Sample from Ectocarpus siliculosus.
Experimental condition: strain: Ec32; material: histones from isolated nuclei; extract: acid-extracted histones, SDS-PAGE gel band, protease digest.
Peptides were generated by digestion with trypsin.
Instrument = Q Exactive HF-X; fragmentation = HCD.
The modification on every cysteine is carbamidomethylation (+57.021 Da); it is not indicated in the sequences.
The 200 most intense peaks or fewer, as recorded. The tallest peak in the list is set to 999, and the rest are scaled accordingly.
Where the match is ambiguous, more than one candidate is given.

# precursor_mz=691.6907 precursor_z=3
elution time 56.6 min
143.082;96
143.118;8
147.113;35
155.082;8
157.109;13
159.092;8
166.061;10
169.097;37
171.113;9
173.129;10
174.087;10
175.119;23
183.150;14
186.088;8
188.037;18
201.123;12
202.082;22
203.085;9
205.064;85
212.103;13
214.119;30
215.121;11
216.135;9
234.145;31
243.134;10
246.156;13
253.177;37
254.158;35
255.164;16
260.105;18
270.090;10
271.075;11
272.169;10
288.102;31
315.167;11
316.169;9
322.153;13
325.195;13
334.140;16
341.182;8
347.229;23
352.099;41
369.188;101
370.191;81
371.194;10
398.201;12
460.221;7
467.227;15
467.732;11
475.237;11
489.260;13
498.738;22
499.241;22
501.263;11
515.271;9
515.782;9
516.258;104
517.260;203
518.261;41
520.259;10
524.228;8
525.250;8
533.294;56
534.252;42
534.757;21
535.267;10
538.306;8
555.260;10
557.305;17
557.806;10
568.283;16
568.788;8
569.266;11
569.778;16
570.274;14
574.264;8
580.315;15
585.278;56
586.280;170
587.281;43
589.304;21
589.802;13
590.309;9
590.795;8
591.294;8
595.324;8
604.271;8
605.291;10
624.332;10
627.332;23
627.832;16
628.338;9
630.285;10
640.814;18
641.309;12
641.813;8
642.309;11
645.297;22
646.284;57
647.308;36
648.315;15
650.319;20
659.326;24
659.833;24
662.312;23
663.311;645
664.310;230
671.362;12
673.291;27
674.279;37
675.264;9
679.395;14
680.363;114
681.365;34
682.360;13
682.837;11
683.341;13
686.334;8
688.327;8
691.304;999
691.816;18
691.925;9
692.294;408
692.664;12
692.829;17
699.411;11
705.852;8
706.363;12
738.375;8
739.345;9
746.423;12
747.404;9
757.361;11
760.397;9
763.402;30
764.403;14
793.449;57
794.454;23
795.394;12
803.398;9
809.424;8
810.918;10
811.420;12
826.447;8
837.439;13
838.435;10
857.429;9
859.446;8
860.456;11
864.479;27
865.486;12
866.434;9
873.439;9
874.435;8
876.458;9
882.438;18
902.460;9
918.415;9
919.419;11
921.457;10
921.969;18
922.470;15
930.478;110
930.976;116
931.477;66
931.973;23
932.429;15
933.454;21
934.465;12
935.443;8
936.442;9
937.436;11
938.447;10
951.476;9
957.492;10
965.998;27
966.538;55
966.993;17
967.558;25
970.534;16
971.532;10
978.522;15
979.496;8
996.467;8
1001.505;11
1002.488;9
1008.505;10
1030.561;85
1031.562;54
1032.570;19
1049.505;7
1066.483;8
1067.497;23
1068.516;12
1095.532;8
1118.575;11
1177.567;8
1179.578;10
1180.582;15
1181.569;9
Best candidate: AAAPARPAMGGGSNALFGELSK (99%)
Theoretical neutral mass: 2072.0473 Da
Mass error: +1.4 ppm
Share of listed intensity explained: 18%
Source protein: C-CAP/cofactor C-like domain-containing protein (Esi_0124_0040, D7FIY2)
Residues: 208-229
Protein's organism: Ectocarpus siliculosus
Precursor neutral mass: 2072.050 Da
Peak assignments:
* 143.082 = b2
* 147.113 = y1
* 202.082 = int GGS
* 214.119 = b3
* 215.121 = b3+i
* 216.135 = y2-18
* 234.145 = y2
* 260.105 = int AMG
* 334.140 = int FGE
* 347.229 = y3
* 533.294 = y5
* 538.306 = b6
* 605.291 = b14(2+)
* 624.332 = int PARPAM
* 640.814 = b15(2+)
* 641.309 = b15(2+)+i
* 641.813 = b15(2+)+2i
* 642.309 = b15(2+)+3i
* 680.363 = y6
* 681.365 = y6+i
* 793.449 = y7
* 794.454 = y7+i
* 837.439 = b9
* 838.435 = b9+i
* 864.479 = y8
* 865.486 = y8+i
* 873.439 = y18-17(2+)
* 876.458 = b10-18
* 921.969 = y19-17(2+)
* 922.470 = y19-17(2+)+i
* 930.478 = y19(2+)
* 930.976 = y19(2+)+i
* 931.477 = y19(2+)+2i
* 931.973 = y19(2+)+3i
* 951.476 = b11
* 957.492 = y20-17(2+)
* 965.998 = y20(2+)
* 978.522 = y9
* 1001.505 = y21(2+)
* 1008.505 = b12
* 1095.532 = b13